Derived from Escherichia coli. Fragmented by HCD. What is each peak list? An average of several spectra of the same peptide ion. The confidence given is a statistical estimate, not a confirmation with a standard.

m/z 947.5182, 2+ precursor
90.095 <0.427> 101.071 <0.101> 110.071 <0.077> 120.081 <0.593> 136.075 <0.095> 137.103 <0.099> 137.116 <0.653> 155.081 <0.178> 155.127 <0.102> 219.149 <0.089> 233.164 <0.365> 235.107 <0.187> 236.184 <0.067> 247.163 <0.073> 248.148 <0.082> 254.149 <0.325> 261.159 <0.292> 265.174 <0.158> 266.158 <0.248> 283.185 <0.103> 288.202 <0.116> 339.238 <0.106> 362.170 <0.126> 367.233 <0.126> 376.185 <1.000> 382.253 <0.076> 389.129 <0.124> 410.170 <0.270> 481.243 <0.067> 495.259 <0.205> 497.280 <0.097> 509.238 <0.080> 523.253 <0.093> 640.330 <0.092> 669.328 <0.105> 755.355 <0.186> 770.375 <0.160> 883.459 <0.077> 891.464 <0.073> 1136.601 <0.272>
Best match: IFDFVK(+8.01)PGVITGDDVQK(+8.01)
Conf.: 0.99
Could also be: nothing close
Modified residues: a heavy SILAC label on K6 and a heavy SILAC label on K17 | Molecular formula: C75[13C]12H136N16[15N]4O26 | Explained intensity: 77% | Protein: Fructose-bisphosphate aldolase class 2 (fbaA, P0AB71) | Location: 4-20 | Taxon: Escherichia coli | Residues whose order the peaks leave open: I1-F2, V5-K6, P7-V9, G12-D13
Peak assignments:
  101.071 immonium Q
  120.081 immonium F
  137.116 y(1)-H2O+
  155.081 internal PG
  155.127 y(1)+
  233.164 a(2)+
  236.184 internal VK(+8.01)
  254.149 internal PGV
  261.159 b(2)+
  265.174 y(2)-H2O+
  266.158 y(2)-NH3+
  283.185 y(2)+
  362.170 internal DFV
  367.233 internal PGVI
  376.185 b(3)+
  382.253 y(3)+
  389.129 internal TGDD
  410.170 internal FDF
  495.259 a(4)+
  497.280 y(4)+
  509.238 internal FDFV
  523.253 b(4)+
  669.328 y(6)+
  770.375 y(7)+
  883.459 y(8)+
  1136.601 y(11)+